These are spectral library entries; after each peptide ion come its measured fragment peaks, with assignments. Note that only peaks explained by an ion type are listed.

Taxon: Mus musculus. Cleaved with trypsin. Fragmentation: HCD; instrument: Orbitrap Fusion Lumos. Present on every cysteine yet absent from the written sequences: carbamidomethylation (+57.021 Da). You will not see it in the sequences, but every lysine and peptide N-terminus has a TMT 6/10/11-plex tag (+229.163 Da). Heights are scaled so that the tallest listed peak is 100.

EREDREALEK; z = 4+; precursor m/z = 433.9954
peak_mz 230.17 | intensity 44.9 | label intact tag; peak_mz 244.16 | intensity 5.2 | label y2-H2O^2; peak_mz 258.16 | intensity 5.1 | label b2^2; peak_mz 305.83 | intensity 11.9 | label b5^3; peak_mz 348.85 | intensity 9.0 | label b6^3; peak_mz 359.21 | intensity 7.1 | label b1; peak_mz 372.53 | intensity 7.0 | label b7^3; peak_mz 376.28 | intensity 100.0 | label y1
peak_mz 380.20 | intensity 27.4 | label b4^2; peak_mz 449.73 | intensity 20.8 | label b5-NH3^2; peak_mz 458.25 | intensity 4.2 | label b5^2; peak_mz 487.31 | intensity 31.1 | label y2-H2O; peak_mz 487.80 | intensity 7.5 | label y6^2; peak_mz 505.32 | intensity 67.0 | label y2; peak_mz 514.25 | intensity 63.6 | label b6-NH3^2; peak_mz 545.31 | intensity 5.9 | label y7^2
peak_mz 549.77 | intensity 44.6 | label b7-NH3^2; peak_mz 600.83 | intensity 5.3 | label y8-H2O^2; peak_mz 606.32 | intensity 14.8 | label b8-NH3^2; peak_mz 609.83 | intensity 5.8 | label y8^2; peak_mz 614.83 | intensity 8.6 | label b8^2; peak_mz 618.40 | intensity 13.0 | label y3; peak_mz 670.83 | intensity 8.4 | label b9-NH3^2; peak_mz 679.35 | intensity 5.5 | label b9^2
peak_mz 679.85 | intensity 7.6 | label b9^2 isotope; peak_mz 689.44 | intensity 5.7 | label y4; peak_mz 742.36 | intensity 9.1 | label b4-NH3; peak_mz 759.38 | intensity 5.7 | label b4; peak_mz 1027.50 | intensity 4.7 | label b6-NH3
Confidence: confident

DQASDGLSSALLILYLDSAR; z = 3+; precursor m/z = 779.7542
peak_mz 136.08 | intensity 25.8 | label immonium Y; peak_mz 175.12 | intensity 29.0 | label y1; peak_mz 199.18 | intensity 12.6 | label LL-CO internal; peak_mz 201.12 | intensity 6.8 | label LS internal; peak_mz 227.18 | intensity 8.3 | label LL internal; peak_mz 230.17 | intensity 38.4 | label intact tag; peak_mz 333.19 | intensity 41.2 | label y3; peak_mz 448.22 | intensity 16.4 | label y4
peak_mz 473.26 | intensity 6.5 | label b2; peak_mz 544.29 | intensity 23.7 | label b3; peak_mz 561.30 | intensity 16.7 | label y5; peak_mz 631.33 | intensity 8.3 | label b4; peak_mz 724.36 | intensity 57.7 | label y6; peak_mz 746.35 | intensity 30.5 | label b5; peak_mz 785.36 | intensity 6.6 | label b6-H2O; peak_mz 803.37 | intensity 100.0 | label b6
peak_mz 837.45 | intensity 60.3 | label y7; peak_mz 916.46 | intensity 30.4 | label b7; peak_mz 950.53 | intensity 42.6 | label y8; peak_mz 985.48 | intensity 6.3 | label b8-H2O; peak_mz 1003.49 | intensity 6.2 | label b8; peak_mz 1063.61 | intensity 22.1 | label y9; peak_mz 1064.62 | intensity 26.3 | label y9 isotope; peak_mz 1072.51 | intensity 12.7 | label b9-H2O
peak_mz 1090.53 | intensity 13.1 | label b9; peak_mz 1143.55 | intensity 9.3 | label b10-H2O; peak_mz 1161.56 | intensity 30.5 | label b10; peak_mz 1176.70 | intensity 13.7 | label y10; peak_mz 1274.65 | intensity 14.4 | label b11; peak_mz 1275.64 | intensity 17.8 | label b11 isotope
Confidence: confident

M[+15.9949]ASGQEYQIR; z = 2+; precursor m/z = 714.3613
peak_mz 136.08 | intensity 3.7 | label immonium Y; peak_mz 158.09 | intensity 1.1 | label y1-NH3; peak_mz 175.12 | intensity 5.5 | label y1; peak_mz 230.17 | intensity 6.3 | label intact tag; peak_mz 271.18 | intensity 1.7 | label y2-NH3; peak_mz 377.21 | intensity 1.0 | label b1; peak_mz 384.24 | intensity 1.5 | label b2-CH4SO; peak_mz 471.28 | intensity 1.3 | label b3-CH4SO
peak_mz 528.30 | intensity 1.3 | label b4-CH4SO; peak_mz 579.33 | intensity 5.8 | label y4; peak_mz 656.36 | intensity 4.3 | label b5-CH4SO; peak_mz 682.36 | intensity 100.0 | label precursor-CH4SO^2; peak_mz 720.35 | intensity 1.3 | label b5; peak_mz 785.40 | intensity 12.0 | label b6-CH4SO; peak_mz 849.40 | intensity 2.9 | label b6; peak_mz 893.45 | intensity 5.8 | label y7
peak_mz 948.46 | intensity 5.8 | label b7-CH4SO; peak_mz 980.48 | intensity 6.0 | label y8; peak_mz 1051.52 | intensity 11.9 | label y9; peak_mz 1076.52 | intensity 6.5 | label b8-CH4SO
Confidence: confident

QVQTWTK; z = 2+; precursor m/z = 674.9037
peak_mz 228.13 | intensity 4.2 | label VQ internal; peak_mz 230.17 | intensity 100.0 | label intact tag; peak_mz 330.23 | intensity 38.0 | label a1; peak_mz 358.23 | intensity 88.1 | label b1; peak_mz 376.28 | intensity 48.8 | label y1; peak_mz 429.30 | intensity 17.4 | label a2; peak_mz 457.30 | intensity 40.9 | label b2; peak_mz 459.31 | intensity 3.6 | label y2-H2O
peak_mz 477.32 | intensity 42.1 | label y2; peak_mz 557.36 | intensity 9.8 | label a3; peak_mz 585.36 | intensity 52.9 | label b3; peak_mz 658.41 | intensity 9.5 | label a4; peak_mz 663.40 | intensity 45.3 | label y3; peak_mz 665.90 | intensity 11.3 | label precursor-H2O^2; peak_mz 666.39 | intensity 20.3 | label precursor-NH3^2; peak_mz 668.39 | intensity 9.5 | label b4-H2O
peak_mz 686.40 | intensity 38.3 | label b4; peak_mz 746.44 | intensity 4.1 | label y4-H2O; peak_mz 764.45 | intensity 51.2 | label y4; peak_mz 844.49 | intensity 13.2 | label a5; peak_mz 854.47 | intensity 6.6 | label b5-H2O; peak_mz 872.48 | intensity 19.3 | label b5; peak_mz 874.50 | intensity 9.0 | label y5-H2O; peak_mz 875.48 | intensity 16.4 | label y5-NH3
peak_mz 892.51 | intensity 46.0 | label y5; peak_mz 973.53 | intensity 15.9 | label b6; peak_mz 991.57 | intensity 47.5 | label y6
Confidence: confident

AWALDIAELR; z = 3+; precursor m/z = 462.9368
peak_mz 157.13 | intensity 2.8 | label AL-CO internal; peak_mz 158.09 | intensity 11.2 | label y1-NH3; peak_mz 173.09 | intensity 3.8 | label AE-CO internal; peak_mz 175.12 | intensity 30.2 | label y1; peak_mz 185.13 | intensity 3.1 | label AL internal; peak_mz 201.09 | intensity 7.3 | label AE internal; peak_mz 201.12 | intensity 19.9 | label LD-CO internal; peak_mz 229.12 | intensity 13.5 | label LD internal
peak_mz 230.17 | intensity 18.1 | label intact tag; peak_mz 271.18 | intensity 15.3 | label y2-NH3; peak_mz 273.21 | intensity 15.2 | label a1; peak_mz 288.20 | intensity 49.8 | label y2; peak_mz 296.16 | intensity 2.1 | label IAE-H2O internal; peak_mz 300.16 | intensity 7.1 | label ALD internal; peak_mz 301.21 | intensity 46.9 | label b1; peak_mz 314.17 | intensity 5.2 | label IAE internal
peak_mz 399.23 | intensity 2.5 | label y3-H2O; peak_mz 400.22 | intensity 2.9 | label y3-NH3; peak_mz 417.25 | intensity 16.5 | label y3; peak_mz 429.20 | intensity 2.9 | label DIAE internal; peak_mz 459.29 | intensity 18.7 | label a2; peak_mz 471.26 | intensity 5.0 | label y4-NH3; peak_mz 487.29 | intensity 68.9 | label b2; peak_mz 488.28 | intensity 63.3 | label y4
peak_mz 530.33 | intensity 22.4 | label a3; peak_mz 558.32 | intensity 100.0 | label b3; peak_mz 584.34 | intensity 1.9 | label y5-NH3; peak_mz 601.37 | intensity 30.6 | label y5; peak_mz 643.41 | intensity 2.8 | label a4; peak_mz 671.41 | intensity 13.0 | label b4; peak_mz 698.38 | intensity 2.7 | label y6-H2O; peak_mz 699.37 | intensity 2.3 | label y6-NH3
peak_mz 716.39 | intensity 38.8 | label y6; peak_mz 786.43 | intensity 56.7 | label b5; peak_mz 829.48 | intensity 3.1 | label y7
Confidence: confident

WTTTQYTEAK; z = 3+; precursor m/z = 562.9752
peak_mz 136.08 | intensity 76.7 | label immonium Y; peak_mz 185.09 | intensity 3.6 | label TT-H2O internal; peak_mz 203.10 | intensity 10.7 | label TT internal; peak_mz 212.10 | intensity 3.4 | label TQ-H2O internal; peak_mz 230.11 | intensity 4.8 | label TQ internal; peak_mz 230.17 | intensity 55.6 | label intact tag; peak_mz 231.10 | intensity 5.7 | label TE internal; peak_mz 237.12 | intensity 4.8 | label YT-CO internal
peak_mz 247.11 | intensity 9.4 | label YT-H2O internal; peak_mz 265.12 | intensity 4.7 | label YT internal; peak_mz 376.28 | intensity 71.8 | label y1; peak_mz 388.25 | intensity 6.2 | label a1; peak_mz 416.25 | intensity 22.0 | label b1; peak_mz 447.31 | intensity 100.0 | label y2; peak_mz 499.29 | intensity 5.2 | label b2-H2O; peak_mz 517.30 | intensity 27.7 | label b2
peak_mz 558.34 | intensity 12.3 | label y3-H2O; peak_mz 576.36 | intensity 59.7 | label y3; peak_mz 590.35 | intensity 5.3 | label a3; peak_mz 600.33 | intensity 22.4 | label b3-H2O; peak_mz 618.34 | intensity 39.7 | label b3; peak_mz 659.39 | intensity 3.7 | label y4-H2O; peak_mz 677.40 | intensity 49.3 | label y4; peak_mz 691.40 | intensity 8.6 | label a4
peak_mz 701.38 | intensity 29.3 | label b4-H2O; peak_mz 719.39 | intensity 30.8 | label b4; peak_mz 819.46 | intensity 14.1 | label a5; peak_mz 822.46 | intensity 5.3 | label y5-H2O; peak_mz 829.44 | intensity 14.5 | label b5-H2O; peak_mz 840.47 | intensity 14.4 | label y5; peak_mz 841.47 | intensity 15.1 | label y5 isotope; peak_mz 847.45 | intensity 47.3 | label b5
peak_mz 848.45 | intensity 50.7 | label b5 isotope; peak_mz 1010.51 | intensity 4.2 | label b6
Confidence: confident